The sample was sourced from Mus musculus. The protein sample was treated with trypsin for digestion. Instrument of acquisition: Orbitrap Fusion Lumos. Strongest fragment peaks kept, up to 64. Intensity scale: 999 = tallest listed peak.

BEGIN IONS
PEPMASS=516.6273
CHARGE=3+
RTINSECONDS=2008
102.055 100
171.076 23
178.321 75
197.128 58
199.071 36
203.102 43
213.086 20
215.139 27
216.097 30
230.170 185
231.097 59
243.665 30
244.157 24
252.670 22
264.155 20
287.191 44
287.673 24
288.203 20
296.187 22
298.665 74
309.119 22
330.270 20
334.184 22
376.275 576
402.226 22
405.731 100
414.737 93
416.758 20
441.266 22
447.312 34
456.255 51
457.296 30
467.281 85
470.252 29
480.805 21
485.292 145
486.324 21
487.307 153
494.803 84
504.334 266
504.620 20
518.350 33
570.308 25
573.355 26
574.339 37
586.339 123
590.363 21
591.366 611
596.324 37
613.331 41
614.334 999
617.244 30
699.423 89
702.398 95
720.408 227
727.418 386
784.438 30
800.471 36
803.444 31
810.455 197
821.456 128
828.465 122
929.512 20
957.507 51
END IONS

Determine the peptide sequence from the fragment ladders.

Precursor neutral mass is 1546.860 Da (m/z 516.6273, charge state 3+).

Start at 19.018 (water plus a proton) and follow the y series from the C-terminus:
y1 376.275: +357.257 = K(+229.16)
y2 504.334: +128.059 = Q
y3 591.366: +87.032 = S
y4 720.408: +129.042 = E
y5 821.456: +101.048 = T
Gap from the last y ion to MH+: 726.41 = a stretch of undetermined residues

Start at 1.007 (a proton) and follow the b series from the N-terminus:
b1 287.191: +286.184 = G with the terminal +229.16
b3 485.292: +198.101 = possibly P + T
b4 614.334: +129.042 = E
b5 727.418: +113.084 = L/I
b6 828.465: +101.047 = T
b7 957.507: +129.042 = E
From the last b ion up to MH+ less water: 572.35 = a stretch of undetermined residues

Putting the steps together: [+229.1629]-G[gap 198.101]ELTESQK[+229.1629]. This is not a full sequence. L stands for leucine or isoleucine, which have the same mass.

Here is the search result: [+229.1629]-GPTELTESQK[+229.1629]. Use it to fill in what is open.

- PT: calculated 198.100, observed 198.101
Whole peptide: calculated 1546.861 Da, measured 1546.860.

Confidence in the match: confident, 99%
Fragment ions: 376.275 = y1; 504.334 = y2; 252.670 = y2^2; 591.366 = y3; 296.187 = y3^2; 720.408 = y4; 821.456 = y5; 287.191 = b1; 485.292 = b3; 614.334 = b4; 727.418 = b5; 828.465 = b6; 957.507 = b7; 486.324 = y2-H2O; 487.307 = y2-NH3; 244.157 = y2-NH3^2; 573.355 = y3-H2O; 574.339 = y3-NH3; 287.673 = y3-NH3^2; 702.398 = y4-H2O; 803.444 = y5-H2O; 402.226 = y5-H2O^2; 467.281 = b3-H2O; 596.324 = b4-H2O; 810.455 = b6-H2O; 457.296 = a3; 586.339 = a4; 699.423 = a5; 800.471 = a6; 929.512 = a7; 197.128 = LT-H2O internal; 203.102 = TE-CO internal; 213.086 = TE-H2O internal; 215.139 = LT internal; 216.097 = SQ internal; 231.097 = TE internal; 102.055 = Imm-E; 230.170 = cleaved tag